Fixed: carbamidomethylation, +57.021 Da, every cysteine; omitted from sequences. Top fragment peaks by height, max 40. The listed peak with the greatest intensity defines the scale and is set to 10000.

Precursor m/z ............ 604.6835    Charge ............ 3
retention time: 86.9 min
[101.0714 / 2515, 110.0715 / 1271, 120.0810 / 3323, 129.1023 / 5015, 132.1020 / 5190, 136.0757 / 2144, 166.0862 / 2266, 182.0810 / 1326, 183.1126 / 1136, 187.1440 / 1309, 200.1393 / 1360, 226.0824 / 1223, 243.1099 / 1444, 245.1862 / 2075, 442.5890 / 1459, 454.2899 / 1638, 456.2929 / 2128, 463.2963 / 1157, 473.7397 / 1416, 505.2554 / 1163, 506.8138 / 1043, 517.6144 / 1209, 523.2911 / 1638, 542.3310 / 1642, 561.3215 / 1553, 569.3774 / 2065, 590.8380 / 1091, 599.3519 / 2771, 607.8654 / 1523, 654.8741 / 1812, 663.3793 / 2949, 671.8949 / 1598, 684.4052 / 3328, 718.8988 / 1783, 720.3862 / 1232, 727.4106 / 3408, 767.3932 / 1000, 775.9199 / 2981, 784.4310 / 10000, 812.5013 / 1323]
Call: LRSVLDKLSANQQNIL
Probability: 0.99
Other candidates: none found
Modifications: none; Theoretical neutral mass: 1811.0265 Da; Mass error: +1.2 ppm; Explained intensity: 61%; Bonds covered: 12 of 15; Protein: Transmembrane protein 33 (TMEM33, P57088); Measured neutral mass: 1811.029 Da; Order not shown by the fragments: L1-V4
Identified fragments:
[101.0714 / 2515 imm. Q, 110.0715 / 1271 ?, 120.0810 / 3323 ?, 129.1023 / 5015 ?, 132.1020 / 5190 y1, 136.0757 / 2144 ?, 166.0862 / 2266 ?, 182.0810 / 1326 ?, 183.1126 / 1136 ?, 187.1440 / 1309 ?, 200.1393 / 1360 ?, 226.0824 / 1223 ?, 243.1099 / 1444 internal NQ, 245.1862 / 2075 y2, 442.5890 / 1459 ?, 454.2899 / 1638 b8-18(2+), 456.2929 / 2128 b4, 463.2963 / 1157 b8(2+), 473.7397 / 1416 ?, 505.2554 / 1163 ?, 506.8138 / 1043 b9(2+), 517.6144 / 1209 ?, 523.2911 / 1638 ?, 542.3310 / 1642 b10(2+), 561.3215 / 1553 ?, 569.3774 / 2065 b5, 590.8380 / 1091 b11-17(2+), 599.3519 / 2771 b11(2+), 607.8654 / 1523 ?, 654.8741 / 1812 b12-17(2+), 663.3793 / 2949 b12(2+), 671.8949 / 1598 ?, 684.4052 / 3328 b6, 718.8988 / 1783 b13-17(2+), 720.3862 / 1232 ?, 727.4106 / 3408 b13(2+), 767.3932 / 1000 ?, 775.9199 / 2981 b14-17(2+), 784.4310 / 10000 b14(2+), 812.5013 / 1323 b7]

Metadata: The biological source of the sample is Homo sapiens. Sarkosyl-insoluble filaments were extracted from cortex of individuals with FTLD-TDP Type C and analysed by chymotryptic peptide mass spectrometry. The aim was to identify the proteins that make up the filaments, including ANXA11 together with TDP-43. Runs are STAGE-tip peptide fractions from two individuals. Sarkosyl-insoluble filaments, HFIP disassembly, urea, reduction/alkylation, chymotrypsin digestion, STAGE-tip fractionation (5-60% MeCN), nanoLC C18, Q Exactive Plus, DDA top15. Conditions of this sample: material: prefrontal cortex, sarkosyl-insoluble filament extract; clinical group: FTLD-TDP type C; extract: sarkosyl-insoluble, chymotrypsin digest; fraction: 3. enzyme=chymotrypsin. The peptide ions were fragmented by HCD; the mass spectrometer was Q Exactive Plus.